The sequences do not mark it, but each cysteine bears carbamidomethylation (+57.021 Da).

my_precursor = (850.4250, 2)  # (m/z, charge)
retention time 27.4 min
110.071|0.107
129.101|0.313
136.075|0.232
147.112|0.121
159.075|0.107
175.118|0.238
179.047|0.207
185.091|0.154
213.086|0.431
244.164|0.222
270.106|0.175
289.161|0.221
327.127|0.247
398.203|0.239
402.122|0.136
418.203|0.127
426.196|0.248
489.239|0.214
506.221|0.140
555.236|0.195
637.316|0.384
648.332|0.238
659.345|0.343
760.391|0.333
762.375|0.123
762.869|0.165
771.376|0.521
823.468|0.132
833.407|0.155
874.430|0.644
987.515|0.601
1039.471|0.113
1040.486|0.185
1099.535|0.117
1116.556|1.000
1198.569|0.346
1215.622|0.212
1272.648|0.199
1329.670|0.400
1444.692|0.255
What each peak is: y1 175.12, y2 289.16, y3 418.20, y4 489.24, y6 659.35, y7 760.39, y8 874.43, y9 987.52, y10 1116.56, y11 1215.62, y12 1272.65, y13 1329.67, y14 1444.69, y15 2+ 771.38, b2 159.08, y10-NH3 1099.54, y15-H2O 2+ 762.38, y15-NH3 2+ 762.87, int. SP 185.09, int. PD 213.09, int. PDG 270.11, int. PDGG 327.13, int. PDGGV 426.20, int. PDGGVE 555.24
What it could be: {"ASPDGGVELNTGLAENR": 0.90}
Modifications: none
Elemental formula: C69H114N22O28
Calculated monoisotopic mass: 1698.8173 Da
Precursor mass error: +10.7 ppm

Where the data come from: Sample details: organism: human gut metagenome; material: feces (ex vivo cultured gut microbiota). The digestion used trypsin. Mass spectrometer: Orbitrap Exploris 480. Fragmentation method: HCD.